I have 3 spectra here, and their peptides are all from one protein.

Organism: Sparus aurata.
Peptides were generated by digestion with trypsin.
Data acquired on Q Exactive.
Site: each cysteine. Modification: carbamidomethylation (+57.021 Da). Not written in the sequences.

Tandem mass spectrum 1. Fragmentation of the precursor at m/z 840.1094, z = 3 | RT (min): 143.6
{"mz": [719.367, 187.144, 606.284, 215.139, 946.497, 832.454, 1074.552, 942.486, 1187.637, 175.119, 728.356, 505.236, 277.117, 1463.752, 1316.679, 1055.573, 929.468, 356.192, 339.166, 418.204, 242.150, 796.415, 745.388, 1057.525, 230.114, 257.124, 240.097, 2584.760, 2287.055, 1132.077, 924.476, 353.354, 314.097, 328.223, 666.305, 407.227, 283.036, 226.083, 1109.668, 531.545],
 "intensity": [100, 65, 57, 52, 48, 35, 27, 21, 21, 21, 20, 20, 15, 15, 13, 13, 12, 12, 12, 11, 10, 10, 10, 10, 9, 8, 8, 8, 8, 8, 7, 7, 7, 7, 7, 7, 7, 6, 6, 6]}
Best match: TIITQEQQIFELQNLITSNER
Est. probability: 99%
Ions assigned: 175.119 -> y1, 187.144 -> a2, 215.139 -> b2, 230.114 -> internal TQ, 242.150 -> internal QI, 257.124 -> internal QQ, 277.117 -> internal FE, 328.223 -> b3, 356.192 -> internal LQN, 418.204 -> y3, 505.236 -> y4, 606.284 -> y5, 719.367 -> y6, 796.415 -> b7-H2O, 832.454 -> y7, 924.476 -> b8-H2O, 929.468 -> y8-NH3, 942.486 -> b8, 946.497 -> y8, 1055.573 -> b9, 1057.525 -> y9-NH3, 1074.552 -> y9, 1187.637 -> y10, 1316.679 -> y11, 1463.752 -> y12

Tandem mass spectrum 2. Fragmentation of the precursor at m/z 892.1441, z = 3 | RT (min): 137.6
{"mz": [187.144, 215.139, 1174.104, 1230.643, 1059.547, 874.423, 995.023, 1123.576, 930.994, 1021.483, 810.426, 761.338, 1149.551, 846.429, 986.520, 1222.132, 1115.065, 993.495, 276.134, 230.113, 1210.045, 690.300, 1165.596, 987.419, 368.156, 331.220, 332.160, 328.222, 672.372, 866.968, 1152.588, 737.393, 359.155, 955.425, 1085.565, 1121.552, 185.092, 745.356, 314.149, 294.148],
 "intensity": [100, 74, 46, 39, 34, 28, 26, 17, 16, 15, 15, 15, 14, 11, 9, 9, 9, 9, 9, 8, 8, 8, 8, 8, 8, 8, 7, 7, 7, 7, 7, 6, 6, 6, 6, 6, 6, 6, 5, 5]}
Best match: TIITQEQQIFELQNLITSNERR
Est. probability: 99%
Ions assigned: 187.144 -> a2, 215.139 -> b2, 230.113 -> internal TQ, 328.222 -> b3, 331.220 -> y2, 359.155 -> internal TQE, 672.372 -> y11++, 745.356 -> y6-NH3, 810.426 -> y13++, 866.968 -> y14++, 930.994 -> y15++, 986.520 -> y16-NH3++, 995.023 -> y16++, 1059.547 -> y17++, 1085.565 -> y9-NH3, 1115.065 -> y18-NH3++, 1123.576 -> y18++, 1165.596 -> y19-NH3++, 1174.104 -> y19++, 1222.132 -> y20-NH3++, 1230.643 -> y10

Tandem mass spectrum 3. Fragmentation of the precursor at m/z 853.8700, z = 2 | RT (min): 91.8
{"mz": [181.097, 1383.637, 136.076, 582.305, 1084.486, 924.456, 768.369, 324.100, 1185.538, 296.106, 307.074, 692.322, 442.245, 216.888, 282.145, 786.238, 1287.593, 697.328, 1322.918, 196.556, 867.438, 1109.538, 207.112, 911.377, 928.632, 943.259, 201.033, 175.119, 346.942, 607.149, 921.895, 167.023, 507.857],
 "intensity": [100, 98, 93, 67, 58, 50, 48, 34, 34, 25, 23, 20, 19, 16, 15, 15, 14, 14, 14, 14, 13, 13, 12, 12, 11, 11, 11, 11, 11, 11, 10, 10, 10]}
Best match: YCPTTCGVADYMLR
Est. probability: 99%
Ions assigned: 136.076 -> Imm-Y, 175.119 -> y1, 296.106 -> a2, 324.100 -> b2, 582.305 -> y4, 692.322 -> y12++, 697.328 -> y5, 768.369 -> y6, 867.438 -> y7, 924.456 -> y8, 1084.486 -> y9, 1185.538 -> y10, 1383.637 -> y12

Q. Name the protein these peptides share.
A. Fibrinogen gamma chain (FGG, A0A671YIN0).

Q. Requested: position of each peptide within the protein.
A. YCPTTCGVADYMLR (42-55), TIITQEQQIFELQNLITSNER (121-141), TIITQEQQIFELQNLITSNERR (121-142).

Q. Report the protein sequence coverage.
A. 36 of its 433 residues (8%).